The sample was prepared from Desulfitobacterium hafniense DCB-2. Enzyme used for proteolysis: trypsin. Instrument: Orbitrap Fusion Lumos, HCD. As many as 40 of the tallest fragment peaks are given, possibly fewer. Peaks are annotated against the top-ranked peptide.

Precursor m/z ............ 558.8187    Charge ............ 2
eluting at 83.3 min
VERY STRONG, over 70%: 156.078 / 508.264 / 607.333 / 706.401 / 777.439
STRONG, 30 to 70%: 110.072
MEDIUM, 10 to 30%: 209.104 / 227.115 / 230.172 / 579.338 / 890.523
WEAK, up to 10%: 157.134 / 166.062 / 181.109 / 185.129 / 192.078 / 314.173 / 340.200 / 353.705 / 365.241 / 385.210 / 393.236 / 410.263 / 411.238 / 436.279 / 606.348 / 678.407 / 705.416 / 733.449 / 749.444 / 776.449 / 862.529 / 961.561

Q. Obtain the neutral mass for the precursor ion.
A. The calculation (m/z − 1.00728) × 2 returns 1115.623 Da.

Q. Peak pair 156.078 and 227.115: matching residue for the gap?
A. Peak-to-peak difference 71.037; matches alanine (A), residue mass 71.037.

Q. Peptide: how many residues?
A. Length: 8 residues.

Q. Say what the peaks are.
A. 156.08: y1, 777.44: b5, 706.40: b4, 508.26: b2, 607.33: b3, 110.07: Imm-H, 227.12: y2, 890.52: b6, 209.10: y2-H2O, 230.17: whole tag, 579.34: a3, 678.41: a4, 749.44: a5, 393.24: b1, 961.56: b7, 862.53: a6, 365.24: a1, 340.20: y3, 411.24: y4, 157.13: internal AL-CO, 385.21: internal DVVA, 185.13: internal AL, 314.17: internal DVV

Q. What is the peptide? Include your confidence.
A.
1) (tmt)-YDVVALAH: 0.99

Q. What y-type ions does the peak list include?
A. y1, y2, y3 and y4.